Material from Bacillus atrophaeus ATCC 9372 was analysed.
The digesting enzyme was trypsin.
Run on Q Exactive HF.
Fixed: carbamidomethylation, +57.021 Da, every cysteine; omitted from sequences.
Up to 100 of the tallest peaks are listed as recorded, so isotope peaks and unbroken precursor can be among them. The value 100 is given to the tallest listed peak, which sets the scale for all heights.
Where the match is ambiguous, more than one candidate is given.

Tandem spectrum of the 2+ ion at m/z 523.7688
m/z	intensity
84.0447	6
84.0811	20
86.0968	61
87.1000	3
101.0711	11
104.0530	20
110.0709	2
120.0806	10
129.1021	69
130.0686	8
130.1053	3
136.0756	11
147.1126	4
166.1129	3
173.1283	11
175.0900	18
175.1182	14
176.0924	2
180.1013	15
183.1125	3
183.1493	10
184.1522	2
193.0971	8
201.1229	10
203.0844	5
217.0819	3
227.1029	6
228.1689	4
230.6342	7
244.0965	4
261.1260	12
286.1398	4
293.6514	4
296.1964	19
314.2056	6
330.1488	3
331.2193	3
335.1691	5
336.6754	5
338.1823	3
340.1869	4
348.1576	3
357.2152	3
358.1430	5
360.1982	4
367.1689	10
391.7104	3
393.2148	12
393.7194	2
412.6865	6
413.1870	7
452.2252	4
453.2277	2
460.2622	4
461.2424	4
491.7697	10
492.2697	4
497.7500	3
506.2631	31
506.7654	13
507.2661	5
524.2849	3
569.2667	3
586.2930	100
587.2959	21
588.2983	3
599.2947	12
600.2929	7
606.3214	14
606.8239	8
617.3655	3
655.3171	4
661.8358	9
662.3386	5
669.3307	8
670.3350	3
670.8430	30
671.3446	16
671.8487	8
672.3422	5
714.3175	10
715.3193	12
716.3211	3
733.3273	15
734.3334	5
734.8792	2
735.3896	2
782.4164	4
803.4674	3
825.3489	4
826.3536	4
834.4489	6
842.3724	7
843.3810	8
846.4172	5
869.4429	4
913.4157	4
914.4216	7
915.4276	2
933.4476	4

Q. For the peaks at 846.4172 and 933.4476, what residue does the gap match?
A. It works out to 87.0304, which fits serine (S) (residue mass 87.0320).

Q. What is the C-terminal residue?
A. R, arginine.

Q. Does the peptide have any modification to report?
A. Yes. To report: oxidation on M4.

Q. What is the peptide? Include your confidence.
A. LSLM(ox)PENAR, 0.99

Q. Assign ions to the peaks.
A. immonium E-H2O (84.0447), immonium L/I (86.0968), immonium L/I+i (87.1000), immonium M (104.0530), a(2) (173.1283), y(1) (175.1182), b(2)-H2O (183.1125), b(2) (201.1229), y(5)²⁺ (293.6514), b(3)-H2O (296.1964), b(3) (314.2056), internal SLM(ox)-H2O (330.1488), y(6)-CH4SO²⁺ (335.1691), internal SLM(ox) (348.1576), y(3) (360.1982), y(6)²⁺ (367.1689), b(4) (461.2424), precursor-CH4SO²⁺ (491.7697), precursor-CH4SO²⁺+i (492.2697), y(5)-NH3 (569.2667), y(5) (586.2930), y(5)+i (587.2959), y(5)+2i (588.2983), b(6)-H2O (669.3307), b(6)-H2O+i (670.3350), y(6)-H2O (715.3193), y(6)-H2O+i (716.3211), y(6) (733.3273), y(6)+i (734.3334), y(7)-CH4SO (782.4164), y(7) (846.4172), y(8)-CH4SO (869.4429), y(8) (933.4476)
Apparently also in the isolation window: MAQDFNYR (2+), giving b(2) (203.0844), y(2) (338.1823), y(3) (452.2252), y(4) (599.2947), y(5) (714.3175), y(6) (842.3724), y(7) (913.4157)